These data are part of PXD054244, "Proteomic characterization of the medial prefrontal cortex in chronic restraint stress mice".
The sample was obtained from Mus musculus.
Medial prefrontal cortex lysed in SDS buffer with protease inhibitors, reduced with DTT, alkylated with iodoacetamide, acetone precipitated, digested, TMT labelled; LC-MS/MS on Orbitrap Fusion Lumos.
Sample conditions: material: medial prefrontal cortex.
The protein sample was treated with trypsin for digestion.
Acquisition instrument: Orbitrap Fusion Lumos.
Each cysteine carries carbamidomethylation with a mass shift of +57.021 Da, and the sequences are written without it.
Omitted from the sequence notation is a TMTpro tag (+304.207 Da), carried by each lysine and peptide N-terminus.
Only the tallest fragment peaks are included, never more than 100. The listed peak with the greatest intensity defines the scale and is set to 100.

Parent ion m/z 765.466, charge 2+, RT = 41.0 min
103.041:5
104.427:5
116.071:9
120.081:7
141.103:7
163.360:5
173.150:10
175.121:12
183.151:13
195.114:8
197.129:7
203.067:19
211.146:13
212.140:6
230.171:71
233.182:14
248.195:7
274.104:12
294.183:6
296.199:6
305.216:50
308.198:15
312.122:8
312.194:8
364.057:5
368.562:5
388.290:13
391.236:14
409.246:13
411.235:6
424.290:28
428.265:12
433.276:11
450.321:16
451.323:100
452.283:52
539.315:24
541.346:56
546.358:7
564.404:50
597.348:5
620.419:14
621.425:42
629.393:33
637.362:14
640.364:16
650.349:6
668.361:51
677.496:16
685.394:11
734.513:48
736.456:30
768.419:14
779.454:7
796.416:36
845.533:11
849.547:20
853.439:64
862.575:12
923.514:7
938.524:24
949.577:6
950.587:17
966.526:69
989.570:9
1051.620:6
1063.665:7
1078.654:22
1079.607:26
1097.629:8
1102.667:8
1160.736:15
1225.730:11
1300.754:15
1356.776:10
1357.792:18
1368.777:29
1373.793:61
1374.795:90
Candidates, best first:
- FSEQGLLK [high]
Modifications: only the fixed ones | Chemical formula: C58[13C]14H118N12[15N]4O19 | Explained intensity: 45% | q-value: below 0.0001 | From protein: Receptor-type tyrosine-protein phosphatase zeta (Ptprz1, B9EKR1) | Protein positions: 1276-1283 | Neutral mass: 1528.917 Da | Order taken from the database: none
Explained peaks: [(120.081, "imm(F)"), (305.216, "tag ion"), (424.290, "a1"), (451.323, "y1"), (452.283, "b1"), (539.315, "b2"), (564.404, "y2"), (640.364, "a3"), (650.349, "b3-H2O"), (668.361, "b3"), (677.496, "y3"), (734.513, "y4"), (768.419, "a4"), (796.416, "b4"), (845.533, "y5-NH3"), (853.439, "b5"), (862.575, "y5"), (938.524, "a6"), (966.526, "b6"), (1051.620, "a7"), (1078.654, "y7"), (1079.607, "b7")]